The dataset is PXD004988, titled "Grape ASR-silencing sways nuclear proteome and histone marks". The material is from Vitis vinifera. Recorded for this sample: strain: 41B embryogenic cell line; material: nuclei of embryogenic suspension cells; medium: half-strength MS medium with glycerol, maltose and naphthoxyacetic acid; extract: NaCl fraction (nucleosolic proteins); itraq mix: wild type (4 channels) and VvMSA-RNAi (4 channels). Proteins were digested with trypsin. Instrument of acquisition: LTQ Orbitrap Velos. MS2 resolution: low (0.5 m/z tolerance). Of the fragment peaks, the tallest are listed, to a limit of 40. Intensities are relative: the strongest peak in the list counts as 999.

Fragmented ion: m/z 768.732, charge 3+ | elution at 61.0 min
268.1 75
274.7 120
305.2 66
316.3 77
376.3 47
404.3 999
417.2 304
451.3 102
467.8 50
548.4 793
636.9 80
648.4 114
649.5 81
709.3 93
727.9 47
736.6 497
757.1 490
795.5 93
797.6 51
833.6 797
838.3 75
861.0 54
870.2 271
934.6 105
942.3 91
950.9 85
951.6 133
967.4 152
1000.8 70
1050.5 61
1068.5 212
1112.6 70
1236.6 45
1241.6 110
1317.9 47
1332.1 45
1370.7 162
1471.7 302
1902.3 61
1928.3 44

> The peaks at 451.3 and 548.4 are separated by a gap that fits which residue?
The step is 97.1; proline (P) has residue mass 97.1 and matches it.

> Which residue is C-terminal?
It is lysine (K).

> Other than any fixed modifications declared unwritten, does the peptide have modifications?
Yes, the peptide carries an iTRAQ 8-plex tag on the N-terminus and an iTRAQ 8-plex tag on K15.

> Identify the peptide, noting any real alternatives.
[iTRAQ8plex]-VPFFSDDEETPSTPK[iTRAQ8plex]
Estimated confidence: near certain

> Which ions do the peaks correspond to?
b1: 404.3
y5: 833.6
y2: 548.4
y4 or b10 2+: 736.6
y5 2+: 417.2
b10: 1471.7
b13-H2O 2+: 870.2
b9: 1370.7
y2 2+: 274.7
b3: 648.4
b8: 1241.6
y6: 934.6
y1: 451.3
b4: 795.5
y14-H2O 2+: 942.3
y14 2+: 950.9
b7: 1112.6
y6 2+: 467.8
a1: 376.3

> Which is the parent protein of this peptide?
Peptidase S59 domain-containing protein (VitviT2T_001939, A0ABY9BH93), residues 742 to 756; it is shared, with other genes numbering 2.

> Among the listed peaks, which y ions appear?
y1, y2, y5, y6 and y14.